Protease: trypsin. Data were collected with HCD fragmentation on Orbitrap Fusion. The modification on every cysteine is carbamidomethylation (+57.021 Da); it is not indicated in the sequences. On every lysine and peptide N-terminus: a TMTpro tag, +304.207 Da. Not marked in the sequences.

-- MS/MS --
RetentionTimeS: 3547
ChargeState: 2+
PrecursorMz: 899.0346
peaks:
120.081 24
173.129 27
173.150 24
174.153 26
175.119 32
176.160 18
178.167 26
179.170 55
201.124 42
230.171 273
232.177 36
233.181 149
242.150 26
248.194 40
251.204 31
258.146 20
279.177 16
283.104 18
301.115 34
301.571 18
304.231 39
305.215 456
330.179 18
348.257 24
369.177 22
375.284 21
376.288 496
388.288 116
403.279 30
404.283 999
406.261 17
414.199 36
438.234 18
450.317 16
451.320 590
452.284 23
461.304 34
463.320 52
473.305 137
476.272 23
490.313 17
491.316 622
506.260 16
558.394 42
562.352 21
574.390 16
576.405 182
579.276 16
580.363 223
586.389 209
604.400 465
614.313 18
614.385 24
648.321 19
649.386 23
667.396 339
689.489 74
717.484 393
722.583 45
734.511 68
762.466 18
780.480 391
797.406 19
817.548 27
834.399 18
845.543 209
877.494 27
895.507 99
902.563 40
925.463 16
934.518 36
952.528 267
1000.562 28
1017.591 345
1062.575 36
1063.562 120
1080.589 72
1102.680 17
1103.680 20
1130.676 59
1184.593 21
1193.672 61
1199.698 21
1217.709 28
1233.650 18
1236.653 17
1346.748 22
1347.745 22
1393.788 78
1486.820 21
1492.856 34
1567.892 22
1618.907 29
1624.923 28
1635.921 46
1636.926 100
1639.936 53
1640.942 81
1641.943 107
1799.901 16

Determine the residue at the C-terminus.
K, lysine.

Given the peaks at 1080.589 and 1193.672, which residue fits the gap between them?
The interval measures 113.083 and matches leucine or isoleucine (L/I), residue mass 113.084.

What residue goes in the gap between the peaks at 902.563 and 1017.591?
Delta = 115.028; match: aspartate (D) (residue mass 115.027).

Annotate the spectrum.
173.129 internal SL-CO, 201.124 internal SL, 242.150 internal LQ, 301.115 internal QGD, 305.215 cleaved tag, 376.288 a1, 404.283 b1, 414.199 internal LQGD, 451.320 y1, 463.320 a2, 473.305 b2-H2O, 491.316 b2, 562.352 y2-H2O, 576.405 a3, 580.363 y2, 586.389 b3-H2O, 604.400 b3, 649.386 y3-H2O, 667.396 y3, 689.489 a4, 717.484 b4, 762.466 y4-H2O, 780.480 y4, 817.548 a5, 845.543 b5, 877.494 y5-H2O, 895.507 y5, 902.563 b6, 934.518 y6-H2O, 952.528 y6, 1000.562 b7-NH3, 1017.591 b7, 1062.575 y7-H2O, 1063.562 y7-NH3, 1080.589 y7, 1102.680 a8, 1103.680 a8 isotope, 1130.676 b8, 1193.672 y8, 1199.698 b9-H2O, 1217.709 b9, 1346.748 b10, 1347.745 b10 isotope, 1393.788 y10

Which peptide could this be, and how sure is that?
VSLLQGDLSEK
Match probability: 0.99
Alternatives: none

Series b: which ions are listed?
b1, b2, b3, b4, b5, b6, b7, b8, b9 and b10.